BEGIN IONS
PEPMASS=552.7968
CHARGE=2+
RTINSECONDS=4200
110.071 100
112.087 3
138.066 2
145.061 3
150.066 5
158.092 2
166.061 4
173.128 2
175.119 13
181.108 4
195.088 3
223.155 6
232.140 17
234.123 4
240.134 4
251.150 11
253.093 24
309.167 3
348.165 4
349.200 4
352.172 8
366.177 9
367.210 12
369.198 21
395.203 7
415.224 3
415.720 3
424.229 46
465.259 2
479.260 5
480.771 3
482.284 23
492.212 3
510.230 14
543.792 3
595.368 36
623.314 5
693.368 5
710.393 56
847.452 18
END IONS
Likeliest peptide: (cam)-SLHDILHGR
Match probability: 90%
Molecular formula: C47H77N17O14
Precursor mass error: -4.1 ppm
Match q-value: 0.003
Precursor neutral mass: 1103.579 Da
Peak annotations:
110.07: imm H
710.39: y6
424.23: y7++
595.37: y5
253.09: HD internal
482.28: y4
369.20: y3
847.45: y7
232.14: y2
510.23: b4
175.12: y1
367.21: a3
251.15: LH internal
366.18: LHD internal
352.17: y3-NH3
395.20: b3
223.16: LH-CO internal
479.26: LHDI internal
623.31: b5
693.37: y6-NH3
240.13: b2-H2O
480.77: y8++
543.79: prec-H2O++
415.22: y7-H2O++
195.09: HG internal
145.06: b1
112.09: imm R-NH3
415.72: y7-NH3++
158.09: y1-NH3
465.26: y4-NH3

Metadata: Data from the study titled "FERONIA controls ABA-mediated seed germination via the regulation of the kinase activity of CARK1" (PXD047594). The material is from Arabidopsis thaliana. The sample: material: immunoprecipitated protein; extract: immunoprecipitation, tryptic digest. Digested with trypsin. Fragmentation: HCD; instrument: Q Exactive HF.